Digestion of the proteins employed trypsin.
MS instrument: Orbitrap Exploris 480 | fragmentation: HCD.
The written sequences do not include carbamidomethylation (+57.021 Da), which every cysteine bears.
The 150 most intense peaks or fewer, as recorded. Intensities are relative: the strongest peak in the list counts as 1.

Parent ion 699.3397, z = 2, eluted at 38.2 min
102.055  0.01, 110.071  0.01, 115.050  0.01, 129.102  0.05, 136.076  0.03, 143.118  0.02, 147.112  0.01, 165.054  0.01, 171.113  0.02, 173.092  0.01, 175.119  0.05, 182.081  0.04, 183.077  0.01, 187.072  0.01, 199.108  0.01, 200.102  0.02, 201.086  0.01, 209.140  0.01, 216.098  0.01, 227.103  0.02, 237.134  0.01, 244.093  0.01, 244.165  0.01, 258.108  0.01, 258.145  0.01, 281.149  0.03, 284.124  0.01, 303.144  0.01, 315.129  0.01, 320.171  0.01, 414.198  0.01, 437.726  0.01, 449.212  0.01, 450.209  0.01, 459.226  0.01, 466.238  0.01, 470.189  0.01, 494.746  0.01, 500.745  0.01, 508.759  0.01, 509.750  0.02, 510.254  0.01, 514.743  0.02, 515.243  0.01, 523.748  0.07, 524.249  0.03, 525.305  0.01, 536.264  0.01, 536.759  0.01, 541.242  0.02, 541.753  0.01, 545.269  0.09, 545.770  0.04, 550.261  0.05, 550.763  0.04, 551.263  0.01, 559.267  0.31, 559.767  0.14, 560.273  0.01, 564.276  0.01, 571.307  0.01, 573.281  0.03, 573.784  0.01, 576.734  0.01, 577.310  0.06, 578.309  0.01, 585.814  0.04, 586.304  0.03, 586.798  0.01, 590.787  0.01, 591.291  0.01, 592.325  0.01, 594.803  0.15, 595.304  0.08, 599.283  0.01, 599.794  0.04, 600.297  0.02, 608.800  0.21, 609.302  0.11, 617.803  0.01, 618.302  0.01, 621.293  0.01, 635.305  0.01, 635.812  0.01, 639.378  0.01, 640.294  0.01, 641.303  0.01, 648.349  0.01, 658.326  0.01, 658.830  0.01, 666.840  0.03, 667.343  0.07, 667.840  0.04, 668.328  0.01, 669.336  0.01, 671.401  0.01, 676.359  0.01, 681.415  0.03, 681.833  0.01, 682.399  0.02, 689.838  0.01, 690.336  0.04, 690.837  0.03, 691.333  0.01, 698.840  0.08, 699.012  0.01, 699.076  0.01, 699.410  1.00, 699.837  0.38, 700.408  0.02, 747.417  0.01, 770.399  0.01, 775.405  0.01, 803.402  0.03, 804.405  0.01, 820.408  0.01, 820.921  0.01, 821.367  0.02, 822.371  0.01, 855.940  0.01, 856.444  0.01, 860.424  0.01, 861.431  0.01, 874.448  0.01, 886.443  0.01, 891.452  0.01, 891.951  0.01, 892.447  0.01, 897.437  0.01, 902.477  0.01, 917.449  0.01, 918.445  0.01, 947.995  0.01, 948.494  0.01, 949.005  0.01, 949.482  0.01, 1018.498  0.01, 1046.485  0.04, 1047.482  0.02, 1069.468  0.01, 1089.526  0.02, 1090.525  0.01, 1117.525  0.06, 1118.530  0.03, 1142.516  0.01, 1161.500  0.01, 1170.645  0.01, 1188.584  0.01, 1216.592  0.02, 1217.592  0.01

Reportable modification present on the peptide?
Nope.

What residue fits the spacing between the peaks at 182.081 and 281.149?
They sit 99.068 apart, and that matches valine (V) (residue mass 99.068).

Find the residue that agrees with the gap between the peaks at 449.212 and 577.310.
Between the peaks lies a gap of 128.098, matching lysine (K), for which the residue mass is 128.095.

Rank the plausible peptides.
YREKPEGGEAVY
Certainty: confident
Also possible: none found

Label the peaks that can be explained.
182.081 -> y1, 281.149 -> y2, 821.367 -> y8, 617.803 -> y11(2+), 320.171 -> b2, 449.212 -> b3, 577.310 -> b4, 803.402 -> b6, 860.424 -> b7, 917.449 -> b8, 459.226 -> b8(2+), 1046.485 -> b9, 523.748 -> b9(2+), 1117.525 -> b10, 559.267 -> b10(2+), 1216.592 -> b11, 608.800 -> b11(2+), 303.144 -> b2-NH3, 514.743 -> b9-H2O(2+), 550.261 -> b10-H2O(2+), 599.794 -> b11-H2O(2+), 775.405 -> a6, 1018.498 -> a9, 1089.526 -> a10, 690.336 -> p-H2O(2+), 115.050 -> internal GG, 143.118 -> internal AV-CO, 171.113 -> internal AV, 173.092 -> internal EA-CO, 183.077 -> internal EA-H2O, 187.072 -> internal EG, 199.108 -> internal PE-CO, 201.086 -> internal EA, 227.103 -> internal PE, 244.093 -> internal EGG, 258.108 -> internal GEA, 258.145 -> internal EK, 284.124 -> internal PEG, 315.129 -> internal GGEA, 470.189 -> internal PEGGE, 102.055 -> imm E, 136.076 -> imm Y, 515.243 -> b9-H2O(2+)+i, 524.249 -> b9(2+)+i, 550.763 -> b10-H2O(2+)+i, 551.263 -> b10-H2O(2+)+2i, 559.767 -> b10(2+)+i, 560.273 -> b10(2+)+2i, 578.309 -> b4+i, 600.297 -> b11-H2O(2+)+i, 609.302 -> b11(2+)+i, 618.302 -> y11(2+)+i, 690.837 -> p-H2O(2+)+i, 691.333 -> p-H2O(2+)+2i, 804.405 -> b6+i, 822.371 -> y8+i, 861.431 -> b7+i, 918.445 -> b8+i, 1047.482 -> b9+i, 1090.525 -> a10+i, 1118.530 -> b10+i, 1217.592 -> b11+i